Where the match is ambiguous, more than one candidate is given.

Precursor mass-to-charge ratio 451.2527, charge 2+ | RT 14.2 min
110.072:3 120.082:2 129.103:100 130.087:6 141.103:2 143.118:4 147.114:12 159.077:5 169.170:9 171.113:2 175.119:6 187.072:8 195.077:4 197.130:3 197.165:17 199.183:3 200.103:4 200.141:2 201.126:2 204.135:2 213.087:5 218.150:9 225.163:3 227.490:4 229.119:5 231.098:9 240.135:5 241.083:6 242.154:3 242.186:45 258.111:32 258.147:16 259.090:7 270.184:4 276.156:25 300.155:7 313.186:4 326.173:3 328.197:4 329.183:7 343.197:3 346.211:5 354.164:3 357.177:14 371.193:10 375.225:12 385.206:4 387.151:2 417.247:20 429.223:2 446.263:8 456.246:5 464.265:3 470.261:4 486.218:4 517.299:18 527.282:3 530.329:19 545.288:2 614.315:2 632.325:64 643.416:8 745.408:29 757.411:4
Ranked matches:
  [Carbamidomethyl]-VIDAAVEK (85%)
Modified residues: carbamidomethylation on the N-terminus
Calculated monoisotopic mass: 900.4916 Da
Error: -0.9 ppm
Intensity explained: 69%
Backbone bonds with an ion: 7 of 7
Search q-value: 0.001
Observed mass: 900.491 Da
Fragment ions:
129.103: a1
130.087: y1-NH3
143.118: internal-AV-CO
147.114: y1
159.077: internal-DA-CO
171.113: internal-AV
187.072: internal-DA
201.126: internal-ID-CO
229.119: internal-ID
242.186: a2
258.111: internal-DAA
258.147: y2-H2O
270.184: b2
276.156: y2
300.155: internal-IDA
357.177: internal-DAAV
371.193: internal-IDAA
375.225: y3
385.206: b3
446.263: y4
456.246: b4
517.299: y5
527.282: b5
614.315: y6-H2O
632.325: y6
745.408: y7

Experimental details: The digesting enzyme was trypsin. The instrument was Q Exactive HF, and the fragmentation method was HCD.